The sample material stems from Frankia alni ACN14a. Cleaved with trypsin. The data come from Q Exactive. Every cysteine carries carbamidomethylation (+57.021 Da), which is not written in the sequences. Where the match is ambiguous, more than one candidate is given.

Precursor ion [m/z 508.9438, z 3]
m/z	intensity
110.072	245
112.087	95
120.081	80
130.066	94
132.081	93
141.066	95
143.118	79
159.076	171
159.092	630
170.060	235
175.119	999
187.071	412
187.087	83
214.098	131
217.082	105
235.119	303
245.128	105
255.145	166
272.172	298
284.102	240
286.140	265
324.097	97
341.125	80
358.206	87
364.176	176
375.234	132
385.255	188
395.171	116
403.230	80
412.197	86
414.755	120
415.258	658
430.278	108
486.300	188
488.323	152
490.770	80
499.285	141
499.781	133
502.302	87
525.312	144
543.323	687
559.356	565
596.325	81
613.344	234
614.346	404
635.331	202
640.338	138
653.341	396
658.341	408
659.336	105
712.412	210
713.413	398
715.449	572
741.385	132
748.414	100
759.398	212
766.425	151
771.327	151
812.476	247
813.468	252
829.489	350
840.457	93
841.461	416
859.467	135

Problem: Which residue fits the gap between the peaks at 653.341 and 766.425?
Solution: The gap amounts to 113.084; the matching residue is leucine or isoleucine (L/I) at residue mass 113.084.

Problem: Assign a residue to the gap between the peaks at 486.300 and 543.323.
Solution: A difference of 57.023 is observed; it matches glycine (G), residue mass 57.021.

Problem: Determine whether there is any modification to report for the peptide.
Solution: No, none to report.

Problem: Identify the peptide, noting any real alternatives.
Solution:
- HPFLTGLTDGTLPR | 99%

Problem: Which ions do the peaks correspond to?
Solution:
imm. H	110.072
imm. R-NH3	112.087
imm. F	120.081
y1	175.119
b2	235.119
y2-NH3	255.145
y2	272.172
b3-H2O	364.176
y3	385.255
y4	486.300
y5-H2O	525.312
y5	543.323
b5	596.325
b6-H2O	635.331
y6-H2O	640.338
b6	653.341
y7-H2O	741.385
b7-H2O	748.414
y7	759.398
b7	766.425

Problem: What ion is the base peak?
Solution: The identity of the m/z 175.119 peak is y1: the last residue (R), charge 1+.

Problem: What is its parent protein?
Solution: Aminopyrimidine aminohydrolase (FRAAL1555, Q0RQG4), residues 30 to 43.